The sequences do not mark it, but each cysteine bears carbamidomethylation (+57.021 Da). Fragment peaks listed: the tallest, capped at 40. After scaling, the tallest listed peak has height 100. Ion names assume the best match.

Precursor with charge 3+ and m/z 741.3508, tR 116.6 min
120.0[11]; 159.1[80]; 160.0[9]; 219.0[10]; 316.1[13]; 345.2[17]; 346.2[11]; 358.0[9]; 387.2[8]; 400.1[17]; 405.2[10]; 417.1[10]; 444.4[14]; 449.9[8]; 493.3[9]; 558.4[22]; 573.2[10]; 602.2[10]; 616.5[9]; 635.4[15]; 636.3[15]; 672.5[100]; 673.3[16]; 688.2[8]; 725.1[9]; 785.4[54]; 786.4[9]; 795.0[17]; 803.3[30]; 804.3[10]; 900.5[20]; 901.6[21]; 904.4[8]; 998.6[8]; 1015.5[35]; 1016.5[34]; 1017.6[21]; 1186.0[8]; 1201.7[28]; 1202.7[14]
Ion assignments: y3 (345.2); y4 (444.4); y5 (558.4); y6 (672.5); y7 (785.4); y8 (900.5); y9 (1015.5); y10 (1201.7); b2 (219.0); b3 (405.2); b5 (635.4); b7 (803.3); b3-H2O (387.2); F immonium (120.0); W immonium (159.1); y7 M+1 (786.4); b7 M+1 (804.3); y10 M+1 (1202.7)
Call: AFWETPASMWDDINNVGLR
ID confidence: 99%
Elemental formula: C100H144N26O30S | Share of listed intensity explained: 63% | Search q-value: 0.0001 | Protein's organism: Homo sapiens | Neutral mass: 2221.031 Da | Order not shown by the fragments: A1-F2, E4-T5, P6-A7, S8-M9, G17-R19

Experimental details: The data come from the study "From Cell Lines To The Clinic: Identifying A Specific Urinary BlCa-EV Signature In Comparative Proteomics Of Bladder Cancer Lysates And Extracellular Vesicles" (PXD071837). The origin of the sample is Homo sapiens. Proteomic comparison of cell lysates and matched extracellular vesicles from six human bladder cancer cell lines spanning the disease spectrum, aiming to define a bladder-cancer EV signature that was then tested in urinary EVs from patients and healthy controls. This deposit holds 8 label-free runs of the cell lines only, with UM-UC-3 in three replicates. enzyme=trypsin. Recorded with HCD fragmentation (instrument: Orbitrap Eclipse). Fragment m/z values are accurate only to about 0.5.